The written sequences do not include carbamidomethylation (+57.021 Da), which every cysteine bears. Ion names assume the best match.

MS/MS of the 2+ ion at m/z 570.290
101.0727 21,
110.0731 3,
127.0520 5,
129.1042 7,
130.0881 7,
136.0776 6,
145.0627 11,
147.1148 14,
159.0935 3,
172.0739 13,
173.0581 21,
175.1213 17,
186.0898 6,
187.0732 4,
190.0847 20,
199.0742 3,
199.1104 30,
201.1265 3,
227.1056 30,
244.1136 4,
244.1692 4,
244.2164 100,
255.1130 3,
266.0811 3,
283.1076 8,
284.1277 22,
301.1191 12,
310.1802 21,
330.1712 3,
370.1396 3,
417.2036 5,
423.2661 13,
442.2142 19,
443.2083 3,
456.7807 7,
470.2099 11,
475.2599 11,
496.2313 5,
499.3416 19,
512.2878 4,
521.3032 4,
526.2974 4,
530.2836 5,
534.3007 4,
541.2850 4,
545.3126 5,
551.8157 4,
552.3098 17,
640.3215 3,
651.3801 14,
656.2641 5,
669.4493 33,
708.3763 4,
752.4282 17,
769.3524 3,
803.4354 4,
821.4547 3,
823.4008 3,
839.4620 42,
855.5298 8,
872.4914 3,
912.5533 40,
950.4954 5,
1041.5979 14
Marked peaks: 101.0727 [immonium Q]; 129.1042 [y1-H2O+]; 130.0881 [y1-NH3+]; 136.0776 [immonium Y]; 145.0627 [a2+]; 147.1148 [y1+]; 173.0581 [b2+]; 283.1076 [b3-H2O+]; 301.1191 [b3+]; 310.1802 [y2+]; 330.1712 [int(TVE)]; 370.1396 [b4-H2O+]; 417.2036 [int(STVE)]; 423.2661 [y3+]; 475.2599 [y8-H2O++]; 534.3007 [y4-H2O+]; 552.3098 [y4+]; 651.3801 [y5+]; 752.4282 [y6+]; 821.4547 [y7-H2O+]; 839.4620 [y7+]; 950.4954 [y8-NH3+]
Ranking:
- DGQSTVELYK - almost certain
Modifications: none
Formula: C49H78N12O19
Calculated monoisotopic mass: 1138.5506 Da
Share of listed intensity explained: 35%
Cleavages seen: 8 of 9
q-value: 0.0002
From protein: LTA synthase family protein (RAK27_01145, A0AAW9K4K4)
Position in protein: 684-693
Taxon: Carnobacterium maltaromaticum
Precursor neutral mass: 1138.565 Da
Residues the ladder does not order: D1-G2

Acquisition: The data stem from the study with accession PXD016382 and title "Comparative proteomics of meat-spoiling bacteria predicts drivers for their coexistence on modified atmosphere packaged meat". Sample conditions: material: bacterial cells; medium: meat simulation medium; time: exponential growth phase. The enzyme used for digestion was trypsin. For these measurements the instrument was Q Exactive HF-X and fragmentation was done by HCD.